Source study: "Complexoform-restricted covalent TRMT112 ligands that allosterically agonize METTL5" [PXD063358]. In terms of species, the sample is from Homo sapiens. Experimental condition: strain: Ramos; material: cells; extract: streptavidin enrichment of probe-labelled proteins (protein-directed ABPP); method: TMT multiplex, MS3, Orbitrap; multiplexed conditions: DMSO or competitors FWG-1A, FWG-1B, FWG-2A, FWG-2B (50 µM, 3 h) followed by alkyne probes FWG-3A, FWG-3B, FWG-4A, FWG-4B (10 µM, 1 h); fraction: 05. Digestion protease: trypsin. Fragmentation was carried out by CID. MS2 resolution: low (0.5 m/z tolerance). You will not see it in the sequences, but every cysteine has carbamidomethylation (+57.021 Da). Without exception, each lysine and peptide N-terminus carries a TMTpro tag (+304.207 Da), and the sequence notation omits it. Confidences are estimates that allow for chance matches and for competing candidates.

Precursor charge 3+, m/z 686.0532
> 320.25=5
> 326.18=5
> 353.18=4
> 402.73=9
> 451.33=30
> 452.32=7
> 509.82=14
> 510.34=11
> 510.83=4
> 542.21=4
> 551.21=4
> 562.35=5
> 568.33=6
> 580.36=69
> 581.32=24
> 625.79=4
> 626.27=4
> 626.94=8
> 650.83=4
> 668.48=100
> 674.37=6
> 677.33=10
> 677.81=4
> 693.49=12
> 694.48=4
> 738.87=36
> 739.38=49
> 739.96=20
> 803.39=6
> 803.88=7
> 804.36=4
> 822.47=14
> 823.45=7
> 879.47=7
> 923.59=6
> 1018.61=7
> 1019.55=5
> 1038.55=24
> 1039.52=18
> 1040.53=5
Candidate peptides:
- GM[Oxidation]ITVTDPDLIEK, 99%
Monoisotopic mass: 2055.1419 Da
Precursor error: -2.0 ppm
Explained intensity: 54%
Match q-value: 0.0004
Protein: Ubiquitin-like modifier-activating enzyme 6 (UBA6, A0AVT1)
Residues: 491-503
Taxon: Homo sapiens
Identified fragments: {"y2": 580.36, "b11(2+)": 739.38, "y1": 451.33, "b7": 1038.55, "y2 iso1": 581.32, "b7 iso1": 1039.52, "y6(2+)": 509.82, "b5": 822.47, "y3": 693.49, "y6": 1018.61, "b5 iso1": 823.45, "y1 iso1": 452.32, "b12(2+)": 803.39, "b6": 923.59, "b8(2+)": 568.33, "y2-18": 562.35, "y6 iso1": 1019.55, "b9(2+)": 625.79, "y3 iso1": 694.48}